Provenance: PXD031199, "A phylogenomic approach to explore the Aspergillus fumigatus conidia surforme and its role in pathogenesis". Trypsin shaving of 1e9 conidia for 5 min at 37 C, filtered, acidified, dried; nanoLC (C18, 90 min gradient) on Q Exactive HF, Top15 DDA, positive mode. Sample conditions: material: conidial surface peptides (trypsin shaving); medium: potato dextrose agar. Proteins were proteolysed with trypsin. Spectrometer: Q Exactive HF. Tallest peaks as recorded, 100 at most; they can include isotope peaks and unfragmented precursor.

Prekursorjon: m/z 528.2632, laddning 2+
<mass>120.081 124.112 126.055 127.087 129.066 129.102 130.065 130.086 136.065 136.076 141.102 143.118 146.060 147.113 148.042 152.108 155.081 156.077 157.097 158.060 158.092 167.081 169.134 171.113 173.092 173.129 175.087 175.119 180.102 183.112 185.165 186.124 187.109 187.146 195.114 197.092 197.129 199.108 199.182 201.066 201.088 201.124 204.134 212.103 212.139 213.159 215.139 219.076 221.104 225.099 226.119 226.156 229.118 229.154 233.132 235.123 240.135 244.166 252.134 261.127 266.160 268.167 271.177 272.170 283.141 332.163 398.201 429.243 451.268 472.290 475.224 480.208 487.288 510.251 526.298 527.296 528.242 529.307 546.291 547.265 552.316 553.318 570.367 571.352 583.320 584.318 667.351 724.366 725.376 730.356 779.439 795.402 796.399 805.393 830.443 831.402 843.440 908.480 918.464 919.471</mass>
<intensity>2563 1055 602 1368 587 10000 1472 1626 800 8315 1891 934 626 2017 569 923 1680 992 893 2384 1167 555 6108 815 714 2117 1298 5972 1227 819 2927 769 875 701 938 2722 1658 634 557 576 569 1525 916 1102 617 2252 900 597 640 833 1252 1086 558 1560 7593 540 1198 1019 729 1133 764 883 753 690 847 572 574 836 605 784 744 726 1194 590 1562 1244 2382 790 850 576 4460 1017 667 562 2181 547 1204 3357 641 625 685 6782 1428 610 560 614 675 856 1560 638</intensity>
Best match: M[Oxidation]IAGDTYLR
Assignment confidence: 99%
Alternatives: none
Chemical formula: C45H74N12O15S; Monoisotopic mass: 1054.5117 Da; Error: +0.1 ppm; Matched intensity: 33%; Bond coverage: 7 of 8; Precursor neutral mass: 1054.512 Da
Fragment assignments:
175.12  y1
451.27  y3
552.32  y4
667.35  y5
724.37  y6
795.40  y7
398.20  y7^2
908.48  y8
261.13  b2
332.16  b3
158.09  y1-NH3
271.18  y2-NH3
197.13  b2-CH4SO
268.17  b3-CH4SO
233.13  a2
136.08  Imm-Y
553.32  y4 isotope
796.40  y7 isotope